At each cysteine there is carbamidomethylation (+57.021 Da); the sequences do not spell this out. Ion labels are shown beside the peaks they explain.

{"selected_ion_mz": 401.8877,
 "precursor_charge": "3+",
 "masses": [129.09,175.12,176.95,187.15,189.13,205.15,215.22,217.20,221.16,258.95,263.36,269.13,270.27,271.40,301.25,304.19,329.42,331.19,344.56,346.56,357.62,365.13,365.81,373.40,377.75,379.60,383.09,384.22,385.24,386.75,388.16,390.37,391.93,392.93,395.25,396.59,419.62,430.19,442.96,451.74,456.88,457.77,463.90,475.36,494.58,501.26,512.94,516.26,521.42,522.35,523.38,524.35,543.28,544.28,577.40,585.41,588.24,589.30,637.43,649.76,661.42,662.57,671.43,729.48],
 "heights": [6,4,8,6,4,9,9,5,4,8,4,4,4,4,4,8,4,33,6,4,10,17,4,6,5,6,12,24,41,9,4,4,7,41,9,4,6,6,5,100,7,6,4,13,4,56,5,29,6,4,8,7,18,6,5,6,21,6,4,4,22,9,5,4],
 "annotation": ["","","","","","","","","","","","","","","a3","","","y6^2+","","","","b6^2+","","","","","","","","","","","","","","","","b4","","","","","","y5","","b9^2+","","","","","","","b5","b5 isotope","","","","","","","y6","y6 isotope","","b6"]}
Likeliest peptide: RGDTLWAISGK
ID confidence: 98%
Other possibilities: nothing close
Modifications: none | Elemental formula: C53H86N16O16 | Bond coverage: 4 of 10 | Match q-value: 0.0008 | Protein: LysM domain-containing protein (KP509_13G075900, A0A8T2TGZ0) | Protein positions: 156-166 | Measured neutral mass: 1202.641 Da | Order not fixed by the main ion series: R1-T4, A7-S9, G10-K11

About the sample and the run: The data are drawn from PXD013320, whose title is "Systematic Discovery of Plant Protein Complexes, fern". The sample was taken from Ceratopteris richardii. Sample conditions: run type: fraction series; material: frond extract; extract: native extract, size exclusion chromatography. The proteins underwent trypsin digestion. MS used: Orbitrap Fusion. Fragment tolerance: 0.5 m/z.